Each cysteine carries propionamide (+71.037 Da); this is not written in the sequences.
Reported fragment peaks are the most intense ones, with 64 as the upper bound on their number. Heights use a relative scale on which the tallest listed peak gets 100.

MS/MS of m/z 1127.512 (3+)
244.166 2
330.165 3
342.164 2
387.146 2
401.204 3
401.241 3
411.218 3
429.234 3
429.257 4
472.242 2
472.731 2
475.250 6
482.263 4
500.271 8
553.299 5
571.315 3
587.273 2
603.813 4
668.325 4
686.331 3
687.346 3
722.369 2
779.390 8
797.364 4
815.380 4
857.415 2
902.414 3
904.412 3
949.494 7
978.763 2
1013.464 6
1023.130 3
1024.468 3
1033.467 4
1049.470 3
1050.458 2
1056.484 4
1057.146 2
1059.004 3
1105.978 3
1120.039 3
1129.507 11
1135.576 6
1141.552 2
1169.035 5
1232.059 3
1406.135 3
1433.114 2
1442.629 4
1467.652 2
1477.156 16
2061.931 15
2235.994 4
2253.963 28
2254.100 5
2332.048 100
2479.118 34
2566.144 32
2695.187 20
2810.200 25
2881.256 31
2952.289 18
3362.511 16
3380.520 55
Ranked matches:
1. VDTIAADESFPSSSSSSSSSSSAAWAVGPHGAGQR, probability 90%
Modifications: none | Chemical formula: C140H214N42O56 | Explained intensity: 70% | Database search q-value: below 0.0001 | Observed mass: 3379.514 Da
Peak identities: 330.165 (int. DTI) | 401.204 (int. DTIA) | 401.241 (a4+) | 411.218 (b4-H2O+) | 429.234 (b4+) | 475.250 (y10++) | 482.263 (b5-H2O+) | 500.271 (b5+) | 553.299 (b6-H2O+) | 571.315 (b6+) | 603.813 (y12++) | 668.325 (b7-H2O+) | 686.331 (b7+) | 722.369 (y7+) | 779.390 (y8+) | 797.364 (b8-H2O+) | 815.380 (b8+) | 902.414 (b9+) | 949.494 (y10+) | 1049.470 (b10+) | 1135.576 (y11+) | 1467.652 (y31-H2O++) | 2332.048 (y25+) | 2479.118 (y26+) | 2566.144 (y27+) | 2695.187 (y28+) | 2810.200 (y29+) | 2881.256 (y30+) | 2952.289 (y31+) | 3380.520 (precursor+)

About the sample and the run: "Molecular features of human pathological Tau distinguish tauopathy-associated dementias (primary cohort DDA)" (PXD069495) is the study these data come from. Biological source: Homo sapiens. Experimental condition: material: cerebral cortex; clinical group: chronic traumatic encephalopathy; extract: sarkosyl-insoluble fraction. The peptides come from proteins digested with trypsin. For these measurements the instrument was timsTOF Pro.